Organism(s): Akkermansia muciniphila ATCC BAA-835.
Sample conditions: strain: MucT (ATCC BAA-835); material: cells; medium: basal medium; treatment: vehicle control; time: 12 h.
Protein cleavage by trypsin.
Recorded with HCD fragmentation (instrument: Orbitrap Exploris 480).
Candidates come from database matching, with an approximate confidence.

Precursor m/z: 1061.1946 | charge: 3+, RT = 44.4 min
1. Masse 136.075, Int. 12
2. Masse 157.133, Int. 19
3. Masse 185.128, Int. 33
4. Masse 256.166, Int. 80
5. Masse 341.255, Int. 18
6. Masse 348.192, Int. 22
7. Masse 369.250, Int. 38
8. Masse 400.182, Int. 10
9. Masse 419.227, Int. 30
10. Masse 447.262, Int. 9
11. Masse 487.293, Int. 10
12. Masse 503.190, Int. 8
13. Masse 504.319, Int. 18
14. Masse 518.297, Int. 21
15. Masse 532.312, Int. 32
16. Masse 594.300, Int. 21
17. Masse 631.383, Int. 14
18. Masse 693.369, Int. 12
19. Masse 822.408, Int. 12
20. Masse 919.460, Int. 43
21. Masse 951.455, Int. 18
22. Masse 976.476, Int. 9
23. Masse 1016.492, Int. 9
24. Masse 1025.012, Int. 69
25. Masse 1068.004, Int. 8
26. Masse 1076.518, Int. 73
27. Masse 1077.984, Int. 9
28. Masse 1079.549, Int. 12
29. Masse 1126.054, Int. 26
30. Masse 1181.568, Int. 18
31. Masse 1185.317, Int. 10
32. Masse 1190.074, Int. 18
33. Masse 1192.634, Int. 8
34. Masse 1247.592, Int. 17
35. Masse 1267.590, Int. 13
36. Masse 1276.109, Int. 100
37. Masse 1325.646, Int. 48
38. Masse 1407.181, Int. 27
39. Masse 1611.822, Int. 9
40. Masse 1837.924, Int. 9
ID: ALALYVGDQVCPNPEGFSQLKEEVSAFNR [99%]
Molecular formula: C141H217N37O45S | Monoisotopic mass: 3180.5550 Da | Mass error: +2.2 ppm | Intensity explained: 91% | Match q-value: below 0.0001 | Protein match: Serine hydroxymethyltransferase (glyA, B2UM06)
Annotation: immonium Y 136.075; a2 157.133; b2 185.128; b3 256.166; a4 341.255; ALY internal 348.192; b4 369.250; VGDQ internal 400.182; ALYV internal 447.262; a5 504.319; b5 532.312; y5 594.300; b6 631.383; y6 693.369; y7 822.408; y16^2+ 919.460; y8 951.455; y17^2+ 976.476; y18-NH3^2+ 1016.492; y18^2+ 1025.012; y19-NH3^2+ 1068.004; y19^2+ 1076.518; y9 1079.549; y20^2+ 1126.054; y21-NH3^2+ 1181.568; y21^2+ 1190.074; y10 1192.634; y22^2+ 1247.592; y23-NH3^2+ 1267.590; y23^2+ 1276.109; y24^2+ 1325.646; y25^2+ 1407.181; y14 1611.822; y16 1837.924